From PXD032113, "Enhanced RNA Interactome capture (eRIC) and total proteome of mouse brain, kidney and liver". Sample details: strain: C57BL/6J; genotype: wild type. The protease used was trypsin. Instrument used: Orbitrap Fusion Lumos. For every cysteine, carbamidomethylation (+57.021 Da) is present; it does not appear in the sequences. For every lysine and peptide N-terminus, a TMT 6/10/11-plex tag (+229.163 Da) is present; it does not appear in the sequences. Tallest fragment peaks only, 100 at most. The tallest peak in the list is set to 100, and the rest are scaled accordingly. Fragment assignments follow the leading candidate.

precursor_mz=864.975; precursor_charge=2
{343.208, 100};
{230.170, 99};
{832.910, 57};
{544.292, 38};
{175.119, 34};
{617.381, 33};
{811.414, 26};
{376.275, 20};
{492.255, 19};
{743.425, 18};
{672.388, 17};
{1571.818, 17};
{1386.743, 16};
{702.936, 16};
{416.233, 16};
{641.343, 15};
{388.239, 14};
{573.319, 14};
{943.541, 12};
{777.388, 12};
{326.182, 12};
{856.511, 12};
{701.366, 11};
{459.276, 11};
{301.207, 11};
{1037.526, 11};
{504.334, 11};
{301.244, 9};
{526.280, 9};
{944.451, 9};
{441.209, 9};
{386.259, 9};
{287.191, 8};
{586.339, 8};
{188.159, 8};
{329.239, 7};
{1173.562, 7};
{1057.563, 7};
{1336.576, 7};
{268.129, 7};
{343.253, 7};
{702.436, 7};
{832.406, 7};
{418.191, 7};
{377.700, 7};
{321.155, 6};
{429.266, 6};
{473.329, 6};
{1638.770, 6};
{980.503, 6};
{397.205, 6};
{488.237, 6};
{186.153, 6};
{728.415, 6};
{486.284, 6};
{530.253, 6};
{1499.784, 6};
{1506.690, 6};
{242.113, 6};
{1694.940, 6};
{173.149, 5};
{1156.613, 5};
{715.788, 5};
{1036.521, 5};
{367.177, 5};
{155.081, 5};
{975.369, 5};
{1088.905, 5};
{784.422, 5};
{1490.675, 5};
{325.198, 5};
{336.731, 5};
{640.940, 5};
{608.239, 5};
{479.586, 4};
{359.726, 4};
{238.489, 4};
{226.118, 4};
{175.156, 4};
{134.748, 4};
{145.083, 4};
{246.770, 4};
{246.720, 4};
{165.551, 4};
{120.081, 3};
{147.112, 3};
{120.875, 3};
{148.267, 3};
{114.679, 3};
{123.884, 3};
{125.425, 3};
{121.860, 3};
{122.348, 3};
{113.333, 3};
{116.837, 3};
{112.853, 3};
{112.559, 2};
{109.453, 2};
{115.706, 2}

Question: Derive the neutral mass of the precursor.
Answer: 1727.935 Da; that is (m/z − 1.00728) times 2.

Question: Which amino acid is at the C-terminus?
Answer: The residue is arginine (R).

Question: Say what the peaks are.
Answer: [(175.119, "y1 +R"), (343.208, "y3 +PA"), (1057.563, "y10"), (301.207, "b1 +A"), (429.266, "b2 +Q"), (486.284, "b3 +G"), (573.319, "b4 +S"), (672.388, "b5 +V"), (743.425, "b6 +A"), (856.511, "b7 +L"), (943.541, "b8 +S"), (1386.743, "b12"), (325.198, "y3-H2O"), (326.182, "y3-NH3"), (441.209, "y4-NH3"), (230.170, "whole tag")]

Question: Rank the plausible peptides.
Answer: AQGSVALSVTQDPAR - very strong

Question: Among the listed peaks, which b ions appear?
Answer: b1, b2, b3, b4, b5, b6, b7, b8 and b12.

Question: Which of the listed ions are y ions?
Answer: y1, y3 and y10.

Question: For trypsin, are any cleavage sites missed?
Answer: No site was missed.